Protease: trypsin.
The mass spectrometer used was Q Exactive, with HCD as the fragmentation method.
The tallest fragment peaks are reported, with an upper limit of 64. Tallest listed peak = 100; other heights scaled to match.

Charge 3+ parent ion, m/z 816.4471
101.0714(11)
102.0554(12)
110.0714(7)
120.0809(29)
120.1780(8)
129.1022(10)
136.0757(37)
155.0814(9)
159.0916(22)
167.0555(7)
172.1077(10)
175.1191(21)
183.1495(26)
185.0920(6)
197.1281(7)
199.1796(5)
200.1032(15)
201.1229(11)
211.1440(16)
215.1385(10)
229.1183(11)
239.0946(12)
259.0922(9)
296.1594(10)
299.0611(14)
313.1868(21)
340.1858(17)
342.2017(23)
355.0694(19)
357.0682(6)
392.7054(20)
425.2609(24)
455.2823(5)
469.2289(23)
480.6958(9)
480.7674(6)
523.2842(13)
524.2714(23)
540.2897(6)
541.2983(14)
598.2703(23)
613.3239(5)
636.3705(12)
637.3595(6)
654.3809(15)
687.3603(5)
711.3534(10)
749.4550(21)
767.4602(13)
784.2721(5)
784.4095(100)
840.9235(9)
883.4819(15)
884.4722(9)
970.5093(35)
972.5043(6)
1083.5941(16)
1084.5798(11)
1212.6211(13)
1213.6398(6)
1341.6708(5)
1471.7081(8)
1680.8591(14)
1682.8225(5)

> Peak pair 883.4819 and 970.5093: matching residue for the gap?
The gap equals 87.0274 and corresponds to serine (S), which has a residue mass of 87.0320.

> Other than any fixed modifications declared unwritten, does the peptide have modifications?
None.

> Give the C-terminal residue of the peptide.
Arginine, symbol R.

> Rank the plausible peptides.
QALLDLIPIEEELSVPFDLHR 99%

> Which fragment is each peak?
a1 at 101.07, imm(E) at 102.06, imm(H) at 110.07, imm(F) at 120.08, a2 at 172.11, y1 at 175.12, internal-IP-CO at 183.15, internal-VP at 197.13, b2 at 200.10, internal-LS at 201.12, internal-IP at 211.14, internal-LD at 229.12, internal-EE at 259.09, b3-NH3 at 296.16, b3 at 313.19, internal-PIE at 340.19, internal-LLD at 342.20, y6^2 at 392.71, y3 at 425.26, internal-PIEE at 469.23, b5-H2O at 523.28, b5-NH3 at 524.27, y4 at 540.29, b5 at 541.30, internal-PIEEE at 598.27, b6-H2O at 636.37, b6-NH3 at 637.36, b6 at 654.38, y5 at 687.36, internal-PIEEEL at 711.35, b7-H2O at 749.46, b7 at 767.46, y6 at 784.41, y14^2 at 840.92, y7 at 883.48, y8 at 970.51, y9 at 1083.59, y11 at 1341.67, y14 at 1680.86

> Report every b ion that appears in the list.
b2, b3, b5, b6 and b7.

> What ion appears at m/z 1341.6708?
The ion at m/z 1341.6708 is y11, corresponding to the last 11 residues (EELSVPFDLHR), charge 1+.

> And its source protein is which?
Drosophila dodeca-satellite protein 1 (Dp1, Q9U982), residues 986 to 1006.

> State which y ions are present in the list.
y1, y3, y4, y5, y6, y7, y8, y9, y11 and y14.